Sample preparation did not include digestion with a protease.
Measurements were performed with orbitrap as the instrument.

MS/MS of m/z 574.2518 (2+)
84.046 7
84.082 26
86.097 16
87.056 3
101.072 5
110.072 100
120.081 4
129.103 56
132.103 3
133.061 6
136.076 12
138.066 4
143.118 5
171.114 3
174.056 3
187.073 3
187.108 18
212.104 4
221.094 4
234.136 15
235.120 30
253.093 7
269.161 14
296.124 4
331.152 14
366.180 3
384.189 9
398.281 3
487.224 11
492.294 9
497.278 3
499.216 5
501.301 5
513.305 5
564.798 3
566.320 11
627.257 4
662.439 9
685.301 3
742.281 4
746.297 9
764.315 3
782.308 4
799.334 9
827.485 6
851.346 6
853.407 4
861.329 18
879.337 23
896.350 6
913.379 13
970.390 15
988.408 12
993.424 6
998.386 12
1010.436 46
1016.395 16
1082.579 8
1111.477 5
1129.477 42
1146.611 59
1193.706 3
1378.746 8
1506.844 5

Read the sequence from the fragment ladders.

The neutral mass calculated from the precursor m/z 574.2518 and charge 2+ is 1146.489 Da.

We read the y series from the C-terminus, starting from water plus a proton (19.018):
y1 132.103: +113.085 = L/I
y2 269.161: +137.058 = H
y3 384.189: +115.028 = D
y4 499.216: +115.027 = D
y5 685.301: +186.085 = W
y6 799.334: +114.033 = N
y7 913.379: +114.045 = N
y8 1010.436: +97.057 = P
Between the last y ion and the whole peptide (MH+): 137.06 = H

b ladder, read from the N-terminal end, beginning with a proton (1.007):
b2 235.120: +234.113 = a gap that fits A + Y, or F + S, or H + P (order open)
b 764.315: +529.195 = a gap, left open
b 879.337: +115.022 = D
b 1016.395: +137.058 = H
Step from the final b ion to the whole peptide (MH+ - H2O): 113.09 = L/I

HPNNWDDHL, calculated mass 1146.484 Da, is the peptide that was matched. Note that the steps do not separate L from I.

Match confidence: high
Peak labels:
  110.07 Imm-H
  1010.44 y8
  235.12 b2
  879.34 b7
  861.33 b7-18
  86.10 Imm-L/I
  1016.40 b8
  331.15 b3-18
  269.16 y2
  913.38 y7
  998.39 b8-18
  988.41 a8
  799.33 y6
  384.19 y3
  746.30 b6-18
  253.09 int. DH
  993.42 y8-17
  896.35 y7-17
  851.35 a7
  499.22 y4
  742.28 int. PNNWDD
  212.10 int. PN
  782.31 y6-17
  627.26 int. PNNWD
  87.06 Imm-N
  685.30 y5
  366.18 y3-18
  764.32 b6
  132.10 y1